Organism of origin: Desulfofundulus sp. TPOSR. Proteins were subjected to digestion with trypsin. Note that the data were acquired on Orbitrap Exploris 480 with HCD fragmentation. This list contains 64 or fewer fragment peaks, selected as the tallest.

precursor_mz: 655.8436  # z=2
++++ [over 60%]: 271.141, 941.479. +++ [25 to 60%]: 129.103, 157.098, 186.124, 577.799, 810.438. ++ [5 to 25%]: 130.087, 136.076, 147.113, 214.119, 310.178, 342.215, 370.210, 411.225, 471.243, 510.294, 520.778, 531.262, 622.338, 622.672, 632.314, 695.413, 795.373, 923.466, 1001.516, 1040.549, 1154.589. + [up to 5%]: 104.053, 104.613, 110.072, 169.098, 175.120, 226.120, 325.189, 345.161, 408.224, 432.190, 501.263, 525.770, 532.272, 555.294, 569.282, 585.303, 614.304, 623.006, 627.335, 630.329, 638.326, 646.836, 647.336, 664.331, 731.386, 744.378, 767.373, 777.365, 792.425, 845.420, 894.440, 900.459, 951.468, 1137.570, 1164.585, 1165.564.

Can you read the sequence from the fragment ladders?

Taking the precursor at m/z 655.8436 with its charge of 2+, we get a neutral mass of 1309.673 Da.

Starting from water plus a proton (19.018), the y series reads from the C-terminus:
y1 147.113: +128.095 = K
y2 310.178: +163.065 = Y
y3 411.225: +101.047 = T
y4 510.294: +99.069 = V
y6 695.413: +185.119 = perhaps G + K (order unknown)
y7 810.438: +115.025 = D
y8 941.479: +131.041 = M
y9 1040.549: +99.070 = V
y10 1154.589: +114.040 = N
MH+ - last y ion: 156.09 = perhaps R, or G + V (order unknown)

b ladder, read from the N-terminal end, beginning with a proton (1.007):
b? 157.098: +156.091 = perhaps R, or G + V (order unknown)
b? 271.141: +114.043 = N
b? 370.210: +99.069 = V
b? 900.459: +530.249 = residues left unassigned
b? 1001.516: +101.057 = T
b? 1164.585: +163.069 = Y
Last b -> MH+ - H2O (whole peptide): 128.08 = K

Putting the steps together: (156.091 Da)NVMD(185.119 Da)VTYK. This is not a full sequence.

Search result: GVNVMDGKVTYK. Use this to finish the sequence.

156.091: GV, 156.090 by calculation
185.119: GK, 185.116 by calculation
Total: 1309.670 Da calculated, 1309.673 Da from the precursor.

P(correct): 99%
Peak identities: 104.05 [immonium M] | 129.10 [a2] | 130.09 [y1-NH3] | 136.08 [immonium Y] | 147.11 [y1] | 157.10 [b2] | 186.12 [internal GK] | 214.12 [internal VN] | 271.14 [b3] | 310.18 [y2] | 342.22 [a4] | 345.16 [internal NVM] | 370.21 [b4] | 411.23 [y3] | 432.19 [internal MDGK] | 471.24 [y8^2] | 501.26 [b10^2] | 510.29 [y4] | 520.78 [y9^2] | 569.28 [y10-NH3^2] | 577.80 [y10^2] | 627.34 [y11^2] | 646.84 [precursor-H2O^2] | 647.34 [precursor-NH3^2] | 695.41 [y6] | 792.43 [y7-H2O] | 810.44 [y7] | 900.46 [b9] | 923.47 [y8-H2O] | 941.48 [y8] | 1001.52 [b10] | 1040.55 [y9] | 1137.57 [y10-NH3] | 1154.59 [y10] | 1164.59 [b11]